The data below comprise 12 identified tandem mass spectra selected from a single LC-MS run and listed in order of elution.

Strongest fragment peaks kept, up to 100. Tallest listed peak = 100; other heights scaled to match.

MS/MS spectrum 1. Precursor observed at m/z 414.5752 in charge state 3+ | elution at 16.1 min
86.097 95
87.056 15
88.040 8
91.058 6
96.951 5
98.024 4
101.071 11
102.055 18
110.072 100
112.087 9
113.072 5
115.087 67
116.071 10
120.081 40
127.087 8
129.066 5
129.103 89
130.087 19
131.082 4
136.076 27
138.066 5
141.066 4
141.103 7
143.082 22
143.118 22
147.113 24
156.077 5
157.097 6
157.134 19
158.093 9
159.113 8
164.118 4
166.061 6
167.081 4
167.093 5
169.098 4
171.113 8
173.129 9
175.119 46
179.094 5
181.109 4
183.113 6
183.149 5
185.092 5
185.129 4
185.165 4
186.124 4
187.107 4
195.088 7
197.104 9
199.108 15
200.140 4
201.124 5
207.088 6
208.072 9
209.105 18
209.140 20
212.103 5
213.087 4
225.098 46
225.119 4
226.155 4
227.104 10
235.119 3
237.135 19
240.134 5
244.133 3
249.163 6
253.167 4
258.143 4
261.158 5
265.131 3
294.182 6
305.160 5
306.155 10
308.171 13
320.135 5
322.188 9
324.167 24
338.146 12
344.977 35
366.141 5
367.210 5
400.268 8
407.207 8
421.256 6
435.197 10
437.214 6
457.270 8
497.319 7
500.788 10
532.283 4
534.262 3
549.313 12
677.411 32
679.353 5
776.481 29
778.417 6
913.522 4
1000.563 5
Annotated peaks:
y1: 175.119
y2: 322.188
y3: 421.256
y4: 549.313
y5: 677.411
y6: 776.481
y7^2: 457.270
y8: 1000.563
y8^2: 500.788
b2: 143.082
y1-NH3: 158.093
y2-NH3: 305.160
y4-NH3: 532.283
a2: 115.087
internal AVS-H2O: 240.134
internal AVS: 258.143
internal VSH-H2O: 306.155
internal VSH: 324.167
Imm-Q: 101.071
Imm-H: 110.072
Imm-R-NH3: 112.087
Imm-F: 120.081
Possible identities: {"AAVSHVKQVFR": 0.99}

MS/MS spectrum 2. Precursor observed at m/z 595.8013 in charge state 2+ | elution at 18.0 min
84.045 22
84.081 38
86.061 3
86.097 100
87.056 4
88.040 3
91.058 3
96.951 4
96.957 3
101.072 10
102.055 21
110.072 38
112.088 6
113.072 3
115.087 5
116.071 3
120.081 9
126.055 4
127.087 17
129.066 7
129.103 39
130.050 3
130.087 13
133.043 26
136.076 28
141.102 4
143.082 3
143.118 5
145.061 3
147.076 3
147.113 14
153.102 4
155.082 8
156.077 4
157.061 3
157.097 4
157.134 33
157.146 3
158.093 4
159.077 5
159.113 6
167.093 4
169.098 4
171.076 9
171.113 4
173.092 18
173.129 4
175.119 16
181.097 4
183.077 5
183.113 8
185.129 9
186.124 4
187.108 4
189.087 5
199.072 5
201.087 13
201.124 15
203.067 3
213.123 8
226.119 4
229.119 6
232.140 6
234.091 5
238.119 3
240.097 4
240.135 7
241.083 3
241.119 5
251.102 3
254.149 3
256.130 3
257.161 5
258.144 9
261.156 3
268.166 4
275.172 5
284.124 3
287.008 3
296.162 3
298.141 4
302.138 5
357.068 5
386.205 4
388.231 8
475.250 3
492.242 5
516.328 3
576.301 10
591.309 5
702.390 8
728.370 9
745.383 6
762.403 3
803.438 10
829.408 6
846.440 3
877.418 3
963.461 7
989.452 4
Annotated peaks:
y1: 147.113
y2: 275.172
y4: 475.250
y5: 576.301
y7: 762.403
y8: 877.418
b2: 201.087
y1-H2O: 129.103
y1-NH3: 130.087
y2-H2O: 257.161
y2-NH3: 258.144
y3-H2O: 386.205
y7-NH3: 745.383
b2-H2O: 183.077
b3-H2O: 296.162
a1: 102.055
a2: 173.092
Imm-E-H2O: 84.045
Imm-K-NH3: 84.081
Imm-L/I: 86.097
Imm-D: 88.040
Imm-Q: 101.072
Possible identities: {"EALDSVTAEQK": 0.99}

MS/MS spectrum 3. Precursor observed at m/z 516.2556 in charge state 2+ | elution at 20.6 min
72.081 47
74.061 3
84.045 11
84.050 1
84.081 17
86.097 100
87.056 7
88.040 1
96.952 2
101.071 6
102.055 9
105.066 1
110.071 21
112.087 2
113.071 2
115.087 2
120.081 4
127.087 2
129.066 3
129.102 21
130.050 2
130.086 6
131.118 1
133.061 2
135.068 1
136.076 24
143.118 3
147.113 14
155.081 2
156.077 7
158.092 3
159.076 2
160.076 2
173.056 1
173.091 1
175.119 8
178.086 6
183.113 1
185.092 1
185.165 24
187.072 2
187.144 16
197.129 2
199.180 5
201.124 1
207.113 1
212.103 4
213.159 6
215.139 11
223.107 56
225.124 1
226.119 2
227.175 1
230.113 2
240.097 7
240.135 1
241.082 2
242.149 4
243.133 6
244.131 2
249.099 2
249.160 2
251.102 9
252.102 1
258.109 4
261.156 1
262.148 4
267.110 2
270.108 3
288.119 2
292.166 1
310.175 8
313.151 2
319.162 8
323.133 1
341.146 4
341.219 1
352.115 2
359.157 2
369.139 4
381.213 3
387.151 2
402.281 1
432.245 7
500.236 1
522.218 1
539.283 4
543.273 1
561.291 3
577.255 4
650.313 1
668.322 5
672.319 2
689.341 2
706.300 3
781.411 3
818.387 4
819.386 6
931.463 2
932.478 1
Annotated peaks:
y1: 147.113
y2: 310.175
y3: 381.213
y5: 539.283
y6: 668.322
y7: 781.411
b2: 251.102
y1-H2O: 129.102
y1-NH3: 130.086
y2-H2O: 292.166
y6-H2O: 650.313
a2: 223.107
internal GTA-H2O: 212.103
internal GTA: 230.113
internal EGT-H2O: 270.108
internal EGT: 288.119
internal EGTA: 359.157
Imm-T: 74.061
Imm-E-H2O: 84.045
Imm-K-NH3: 84.081
Imm-L/I: 86.097
Imm-E: 102.055
Imm-Y: 136.076
Possible identities: {"SYIEGTAYK": 0.99}
Further peaks fit a co-eluting peptide: VLEQELGDK (2+, m/z 515.77): b2 213.159, y3 319.162, y4 432.245, y5 561.291, y7 818.387

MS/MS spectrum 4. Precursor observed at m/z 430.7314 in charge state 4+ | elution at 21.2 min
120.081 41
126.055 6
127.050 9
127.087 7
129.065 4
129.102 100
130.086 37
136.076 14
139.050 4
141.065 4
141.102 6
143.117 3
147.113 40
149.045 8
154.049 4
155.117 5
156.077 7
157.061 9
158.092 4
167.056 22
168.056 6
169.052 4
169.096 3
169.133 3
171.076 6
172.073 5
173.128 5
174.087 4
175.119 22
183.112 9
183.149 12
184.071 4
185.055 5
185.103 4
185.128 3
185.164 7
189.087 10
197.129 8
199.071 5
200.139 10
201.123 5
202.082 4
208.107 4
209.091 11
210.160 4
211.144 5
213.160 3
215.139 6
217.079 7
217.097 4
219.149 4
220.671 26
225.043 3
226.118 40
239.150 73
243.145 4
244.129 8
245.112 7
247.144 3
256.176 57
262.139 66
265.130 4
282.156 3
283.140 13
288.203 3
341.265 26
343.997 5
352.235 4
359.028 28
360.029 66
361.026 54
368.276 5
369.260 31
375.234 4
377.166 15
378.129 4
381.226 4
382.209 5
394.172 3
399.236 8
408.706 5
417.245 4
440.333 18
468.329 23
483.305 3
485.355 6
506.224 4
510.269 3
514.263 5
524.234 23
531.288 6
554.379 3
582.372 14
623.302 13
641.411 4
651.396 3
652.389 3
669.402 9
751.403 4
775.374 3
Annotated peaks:
y1: 147.113
y2: 262.139
y3: 377.166
y3^2: 189.087
y4: 524.234
y5: 623.302
y6: 751.403
b2: 256.176
b3: 369.260
b4: 468.329
b5: 582.372
b6: 669.402
y1-H2O: 129.102
y1-NH3: 130.086
y2-H2O: 244.129
y2-NH3: 245.112
y4-H2O: 506.224
b2-NH3: 239.150
b2-NH3^2: 120.081
b3-NH3: 352.235
b6-H2O: 651.396
a3: 341.265
a4: 440.333
a5: 554.379
a6: 641.411
internal GN: 172.073
internal NS-CO: 174.087
internal NS-H2O: 184.071
internal IV-CO: 185.164
internal NS: 202.082
internal IV: 213.160
internal VF-CO: 219.149
internal NK: 243.145
internal VF: 247.144
internal FDD: 378.129
internal GNKV: 399.236
internal RIVN: 483.305
Possible identities: {"VRIVNSEGNKVFDDK": 0.99}

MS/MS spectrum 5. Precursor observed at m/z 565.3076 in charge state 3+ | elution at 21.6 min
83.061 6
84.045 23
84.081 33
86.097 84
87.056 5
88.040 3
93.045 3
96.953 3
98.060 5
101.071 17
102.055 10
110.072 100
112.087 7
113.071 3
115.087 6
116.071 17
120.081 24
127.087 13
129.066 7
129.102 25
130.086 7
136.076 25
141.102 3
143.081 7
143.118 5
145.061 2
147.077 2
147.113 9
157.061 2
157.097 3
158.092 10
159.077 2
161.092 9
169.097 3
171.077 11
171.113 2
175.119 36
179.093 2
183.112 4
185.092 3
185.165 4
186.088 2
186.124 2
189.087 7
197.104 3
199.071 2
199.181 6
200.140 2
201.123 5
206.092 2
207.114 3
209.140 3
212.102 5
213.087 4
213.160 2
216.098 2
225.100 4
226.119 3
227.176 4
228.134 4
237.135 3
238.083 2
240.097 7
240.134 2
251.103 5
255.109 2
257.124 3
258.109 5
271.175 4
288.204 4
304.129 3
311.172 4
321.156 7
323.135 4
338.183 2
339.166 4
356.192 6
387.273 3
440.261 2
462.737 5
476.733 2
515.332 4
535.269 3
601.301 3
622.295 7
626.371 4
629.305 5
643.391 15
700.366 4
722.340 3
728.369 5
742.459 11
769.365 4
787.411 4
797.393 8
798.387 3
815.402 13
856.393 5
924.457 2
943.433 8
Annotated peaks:
y1: 175.119
y2: 288.204
y3: 387.273
y4: 515.332
y5: 643.391
y6: 742.459
y7^2: 440.261
b2: 216.098
b6: 629.305
b7: 728.369
b8: 815.402
b9^2: 476.733
y1-NH3: 158.092
y2-NH3: 271.175
b2-NH3: 199.071
b8-H2O: 797.393
a8: 787.411
internal VQQ: 356.192
Imm-Q-NH3: 84.045
Imm-L/I: 86.097
Imm-N: 87.056
Imm-D: 88.040
Imm-Q: 101.071
Imm-H: 110.072
Imm-R-NH3: 112.087
Possible identities: {"TNDRAAVSHVQQVLR": 0.99}
Further peaks fit a co-eluting peptide: STSSFSC[Carbamidomethyl]LSR (2+, m/z 566.26): b2 189.087, y4 535.269, y5 622.295, y6 769.365, y8 943.433

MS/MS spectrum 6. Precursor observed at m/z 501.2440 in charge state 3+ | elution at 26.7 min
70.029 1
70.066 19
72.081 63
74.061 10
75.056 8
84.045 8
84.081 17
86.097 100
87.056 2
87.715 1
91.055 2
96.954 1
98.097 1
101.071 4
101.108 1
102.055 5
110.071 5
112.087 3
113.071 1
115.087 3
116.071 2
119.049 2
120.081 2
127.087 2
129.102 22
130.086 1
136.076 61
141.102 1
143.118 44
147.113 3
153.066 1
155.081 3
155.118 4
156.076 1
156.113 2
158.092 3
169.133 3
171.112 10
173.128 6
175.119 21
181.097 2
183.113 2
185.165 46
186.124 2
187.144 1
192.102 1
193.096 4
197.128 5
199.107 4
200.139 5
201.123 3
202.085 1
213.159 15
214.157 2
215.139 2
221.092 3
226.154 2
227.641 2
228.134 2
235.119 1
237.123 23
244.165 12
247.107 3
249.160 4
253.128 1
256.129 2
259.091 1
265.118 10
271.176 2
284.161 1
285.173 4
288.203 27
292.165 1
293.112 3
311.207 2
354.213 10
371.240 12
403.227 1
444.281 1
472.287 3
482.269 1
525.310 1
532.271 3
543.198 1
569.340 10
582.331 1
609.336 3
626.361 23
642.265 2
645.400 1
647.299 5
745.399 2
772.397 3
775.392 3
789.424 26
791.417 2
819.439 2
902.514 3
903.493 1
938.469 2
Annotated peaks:
y1: 175.119
y2: 288.203
y3: 403.227
y4: 532.271
y5: 647.299
y6: 775.392
b2: 171.112
y1-NH3: 158.092
y2-NH3: 271.176
a2: 143.118
a3: 244.165
Imm-T: 74.061
Imm-E-H2O: 84.045
Imm-K-NH3: 84.081
Imm-L/I: 86.097
Imm-K: 101.108
Imm-E: 102.055
Imm-R-NH3: 112.087
Imm-Y: 136.076
Possible identities: {"GITYEYKDEDLR": 0.99}
Further peaks fit a co-eluting peptide: VLYGPTPVR (2+, m/z 501.29): b2 213.159, y3 371.240, y4 472.287, y5 569.340, y6 626.361, y7 789.424

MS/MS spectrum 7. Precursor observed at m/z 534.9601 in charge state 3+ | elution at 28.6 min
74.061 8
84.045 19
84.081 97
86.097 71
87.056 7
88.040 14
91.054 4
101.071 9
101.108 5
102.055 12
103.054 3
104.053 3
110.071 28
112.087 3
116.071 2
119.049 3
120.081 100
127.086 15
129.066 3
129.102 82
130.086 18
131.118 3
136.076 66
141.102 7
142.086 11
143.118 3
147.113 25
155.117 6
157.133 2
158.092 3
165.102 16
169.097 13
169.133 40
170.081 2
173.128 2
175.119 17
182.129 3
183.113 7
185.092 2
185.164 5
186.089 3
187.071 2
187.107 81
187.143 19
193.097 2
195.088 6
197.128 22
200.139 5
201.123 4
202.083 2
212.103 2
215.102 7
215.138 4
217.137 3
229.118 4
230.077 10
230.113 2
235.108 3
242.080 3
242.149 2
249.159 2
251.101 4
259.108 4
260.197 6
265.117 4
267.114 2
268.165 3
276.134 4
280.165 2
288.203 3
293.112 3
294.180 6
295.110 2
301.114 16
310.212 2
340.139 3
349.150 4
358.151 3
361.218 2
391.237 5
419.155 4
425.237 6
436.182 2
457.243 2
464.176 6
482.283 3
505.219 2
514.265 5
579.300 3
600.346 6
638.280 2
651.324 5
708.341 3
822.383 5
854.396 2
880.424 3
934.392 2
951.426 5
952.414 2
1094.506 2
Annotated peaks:
y1: 147.113
y1^2: 74.061
y2: 294.180
y3: 457.243
y4: 514.265
y5: 651.324
y7: 880.424
b2: 200.139
y1-H2O: 129.102
y1-NH3: 130.086
b2-H2O: 182.129
b2-NH3: 183.113
b3-NH3: 280.165
a1: 101.108
internal APV: 268.165
internal PVI: 310.212
internal HGY: 358.151
internal PVID: 425.237
internal HGYF: 505.219
Imm-Q-NH3: 84.045
Imm-K-NH3: 84.081
Imm-L/I: 86.097
Imm-D: 88.040
Imm-Q: 101.071
Imm-H: 110.071
Imm-F: 120.081
Imm-Y: 136.076
Possible identities: {"KAPVIDVTQHGYFK": 0.99}

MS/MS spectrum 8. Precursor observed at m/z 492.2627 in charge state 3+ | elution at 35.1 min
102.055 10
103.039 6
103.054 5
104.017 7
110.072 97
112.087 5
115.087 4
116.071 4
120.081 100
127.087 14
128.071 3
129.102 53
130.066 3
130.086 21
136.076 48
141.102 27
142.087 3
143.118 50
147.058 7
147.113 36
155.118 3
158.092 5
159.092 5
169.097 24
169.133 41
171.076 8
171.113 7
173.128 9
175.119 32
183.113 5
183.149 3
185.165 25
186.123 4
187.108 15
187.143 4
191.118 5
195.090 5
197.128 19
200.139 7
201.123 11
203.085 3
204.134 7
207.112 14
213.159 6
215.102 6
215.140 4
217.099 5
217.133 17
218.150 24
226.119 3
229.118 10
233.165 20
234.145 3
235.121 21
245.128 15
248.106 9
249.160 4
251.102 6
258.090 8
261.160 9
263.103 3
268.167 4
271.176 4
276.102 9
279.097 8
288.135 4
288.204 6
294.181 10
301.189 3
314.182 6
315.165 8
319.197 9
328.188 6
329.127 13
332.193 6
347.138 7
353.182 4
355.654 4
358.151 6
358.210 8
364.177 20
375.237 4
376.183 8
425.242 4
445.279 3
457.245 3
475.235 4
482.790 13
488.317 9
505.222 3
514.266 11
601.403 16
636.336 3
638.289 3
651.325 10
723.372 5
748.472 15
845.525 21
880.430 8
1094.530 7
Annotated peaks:
y1: 147.113
y2: 294.181
y3: 457.245
y4: 514.266
y5: 651.325
y7: 880.430
y9: 1094.530
b2: 169.097
b3: 268.167
y1-H2O: 129.102
y1-NH3: 130.086
a2: 141.102
internal VID: 328.188
internal HGY: 358.151
internal PVID: 425.242
internal HGYF: 505.222
Imm-H: 110.072
Imm-F: 120.081
Imm-Y: 136.076
Possible identities: {"APVIDVTQHGYFK": 0.99}
Further peaks fit a co-eluting peptide: HPFILSIR (2+, m/z 491.80): y1 175.119, b2 235.121, y2 288.204, y3 375.237, y4 488.317, y5 601.403, y6 748.472, y7 845.525

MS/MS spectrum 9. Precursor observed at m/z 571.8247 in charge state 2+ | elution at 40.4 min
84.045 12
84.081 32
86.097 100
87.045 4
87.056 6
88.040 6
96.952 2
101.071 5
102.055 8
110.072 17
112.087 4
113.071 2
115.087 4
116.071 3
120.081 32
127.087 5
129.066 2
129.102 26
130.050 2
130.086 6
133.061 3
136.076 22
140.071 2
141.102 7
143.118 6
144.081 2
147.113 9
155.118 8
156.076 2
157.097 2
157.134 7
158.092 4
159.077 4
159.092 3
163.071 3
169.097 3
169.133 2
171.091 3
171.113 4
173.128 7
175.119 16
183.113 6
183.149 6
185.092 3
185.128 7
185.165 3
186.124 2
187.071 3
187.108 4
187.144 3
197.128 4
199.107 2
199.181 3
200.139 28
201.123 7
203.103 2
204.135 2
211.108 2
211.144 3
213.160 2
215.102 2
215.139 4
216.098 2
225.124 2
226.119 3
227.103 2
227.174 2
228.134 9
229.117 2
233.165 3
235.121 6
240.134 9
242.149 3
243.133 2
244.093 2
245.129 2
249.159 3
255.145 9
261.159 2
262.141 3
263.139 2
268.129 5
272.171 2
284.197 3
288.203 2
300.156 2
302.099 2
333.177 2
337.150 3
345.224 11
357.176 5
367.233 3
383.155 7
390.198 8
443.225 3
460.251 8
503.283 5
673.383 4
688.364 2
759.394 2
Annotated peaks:
y1: 147.113
y2: 262.141
y3: 333.177
y4: 390.198
y5: 503.283
y7: 673.383
b2: 228.134
b3: 357.176
y1-H2O: 129.102
y1-NH3: 130.086
b2-NH3: 211.108
a1: 87.056
a2: 200.139
internal IGA: 242.149
internal GAD: 244.093
internal IGI: 284.197
internal EIG: 300.156
Imm-E-H2O: 84.045
Imm-K-NH3: 84.081
Imm-L/I: 86.097
Imm-D: 88.040
Imm-E: 102.055
Possible identities: {"NIEIGIIGADK": 0.99}

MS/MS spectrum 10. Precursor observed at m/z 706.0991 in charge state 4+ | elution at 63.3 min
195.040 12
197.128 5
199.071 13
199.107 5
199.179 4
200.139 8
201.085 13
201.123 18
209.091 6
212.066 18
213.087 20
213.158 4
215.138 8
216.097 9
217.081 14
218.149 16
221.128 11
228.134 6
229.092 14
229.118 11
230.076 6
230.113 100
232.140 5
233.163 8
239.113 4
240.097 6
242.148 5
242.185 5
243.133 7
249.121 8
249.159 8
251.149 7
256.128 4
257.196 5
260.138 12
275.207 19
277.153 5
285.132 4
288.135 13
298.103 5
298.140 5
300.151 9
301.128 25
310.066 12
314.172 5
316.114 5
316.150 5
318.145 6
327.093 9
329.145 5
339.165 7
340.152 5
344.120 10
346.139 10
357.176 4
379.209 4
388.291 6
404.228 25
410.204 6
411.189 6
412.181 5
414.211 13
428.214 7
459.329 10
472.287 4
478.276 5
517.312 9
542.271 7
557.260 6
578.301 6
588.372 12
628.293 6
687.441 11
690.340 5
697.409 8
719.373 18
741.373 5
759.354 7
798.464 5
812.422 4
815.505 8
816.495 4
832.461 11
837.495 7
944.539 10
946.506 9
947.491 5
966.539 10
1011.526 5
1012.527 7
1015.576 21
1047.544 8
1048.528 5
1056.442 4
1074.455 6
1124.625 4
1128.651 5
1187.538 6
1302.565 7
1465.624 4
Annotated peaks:
y2: 275.207
y3: 388.291
y4: 459.329
y5: 588.372
y6: 687.441
y7: 815.505
y8: 944.539
y9: 1015.576
y10: 1128.651
b2: 229.092
b3: 344.120
y2-H2O: 257.196
y7-NH3: 798.464
b2-NH3: 212.066
b3-NH3: 327.093
Possible identities: {"NNDLEMTHFIEGEYLAEQVEAIKK": 0.90}

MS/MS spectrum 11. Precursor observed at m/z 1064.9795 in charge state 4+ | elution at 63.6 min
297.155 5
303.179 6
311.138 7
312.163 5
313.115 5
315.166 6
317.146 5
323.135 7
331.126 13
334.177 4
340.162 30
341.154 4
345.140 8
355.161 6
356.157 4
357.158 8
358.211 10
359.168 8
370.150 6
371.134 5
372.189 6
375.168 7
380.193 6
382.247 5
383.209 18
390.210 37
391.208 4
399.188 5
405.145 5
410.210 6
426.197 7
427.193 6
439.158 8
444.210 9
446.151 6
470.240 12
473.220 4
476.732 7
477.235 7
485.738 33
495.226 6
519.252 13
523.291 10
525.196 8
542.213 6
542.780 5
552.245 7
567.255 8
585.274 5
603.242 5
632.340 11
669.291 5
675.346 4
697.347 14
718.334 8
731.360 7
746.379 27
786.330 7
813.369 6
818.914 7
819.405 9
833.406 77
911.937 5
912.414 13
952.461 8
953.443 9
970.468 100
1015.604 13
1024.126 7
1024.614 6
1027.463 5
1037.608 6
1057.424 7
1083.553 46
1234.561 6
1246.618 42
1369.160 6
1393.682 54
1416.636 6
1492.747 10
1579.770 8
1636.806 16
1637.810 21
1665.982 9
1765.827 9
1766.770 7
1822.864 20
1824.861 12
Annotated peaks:
y2: 303.179
y3: 390.210
y4: 519.252
y5: 632.340
y6: 746.379
y7: 833.406
y8: 970.468
y8^2: 485.738
y9: 1083.553
y10: 1246.618
y11: 1393.682
y11^2: 697.347
y12: 1492.747
y13: 1579.770
y14: 1636.806
y14^2: 818.914
y15: 1765.827
y16: 1822.864
y16^2: 911.937
y8-H2O: 952.461
y8-NH3: 953.443
y8-H2O^2: 476.732
b3-H2O: 383.209
b4-H2O: 470.240
b5-NH3: 585.274
internal SNL-H2O: 297.155
internal FY: 311.138
internal SNE-H2O: 313.115
internal SNL: 315.166
internal GTGT: 317.146
internal SNE: 331.126
internal SVF: 334.177
internal ESQ: 345.140
internal TWS-H2O: 357.158
internal TWS: 375.168
internal IHE: 380.193
internal VFY: 410.210
internal HEGD: 439.158
internal SNLE: 444.210
internal SNED: 446.151
internal VFYI: 523.291
y8-H2O^2 iso1: 477.235
y14 iso1: 1637.810
Possible identities: {"LTWSNEDGTGTM[Oxidation]DIHEGDVC[Carbamidomethyl]SLGEGSVFYIHSNLESQR": 0.90}

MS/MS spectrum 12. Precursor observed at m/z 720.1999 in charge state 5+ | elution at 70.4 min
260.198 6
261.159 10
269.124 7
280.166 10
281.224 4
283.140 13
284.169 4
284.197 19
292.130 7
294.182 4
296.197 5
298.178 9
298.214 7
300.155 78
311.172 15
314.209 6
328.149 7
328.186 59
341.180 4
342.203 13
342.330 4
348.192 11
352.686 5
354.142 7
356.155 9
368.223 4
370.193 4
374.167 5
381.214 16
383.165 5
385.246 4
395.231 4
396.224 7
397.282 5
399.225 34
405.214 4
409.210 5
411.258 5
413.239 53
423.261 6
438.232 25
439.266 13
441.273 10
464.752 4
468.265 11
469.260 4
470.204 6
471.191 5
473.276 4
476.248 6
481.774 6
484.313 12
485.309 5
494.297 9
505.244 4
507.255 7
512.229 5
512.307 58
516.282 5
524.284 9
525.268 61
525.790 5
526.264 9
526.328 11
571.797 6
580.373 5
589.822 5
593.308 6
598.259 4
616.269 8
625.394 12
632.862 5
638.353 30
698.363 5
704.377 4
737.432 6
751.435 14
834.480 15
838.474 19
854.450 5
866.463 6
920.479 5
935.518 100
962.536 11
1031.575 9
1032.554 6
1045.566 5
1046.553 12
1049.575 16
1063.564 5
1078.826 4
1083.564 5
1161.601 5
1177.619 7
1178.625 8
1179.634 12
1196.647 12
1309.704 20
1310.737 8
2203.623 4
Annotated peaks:
y3: 381.214
y4: 438.232
y5: 525.268
y6: 638.353
y7: 751.435
y8: 838.474
y9: 935.518
y9^2: 468.265
y10: 1063.564
y11: 1177.619
b3: 328.186
b4: 441.273
b5: 512.307
b6: 625.394
y5-H2O: 507.255
y6-NH3^2: 311.172
y10-H2O: 1045.566
y10-NH3: 1046.553
b4-H2O: 423.261
b5-H2O: 494.297
a5: 484.313
internal FL: 261.159
internal PSL-H2O: 280.166
internal PGQ: 283.140
internal SGF: 292.130
internal LLS-H2O: 296.197
internal PSL: 298.178
internal LAI: 298.214
internal DLA: 300.155
internal LLS: 314.209
internal LDL: 342.203
internal SFL: 348.192
internal SGTQ: 374.167
internal PGQL: 396.224
internal LSGF: 405.214
internal PSLL: 411.258
internal LDLA: 413.239
internal PVNK: 439.266
internal LQSF: 476.248
internal PGQLQ: 524.284
y11 iso1: 1178.625
Possible identities: {"VLDLAIPVNKPGQLQSFLLSGTQNQPSLLSGFSK": 0.90}

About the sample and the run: Digestion protease: trypsin. MS/MS fragmentation: HCD.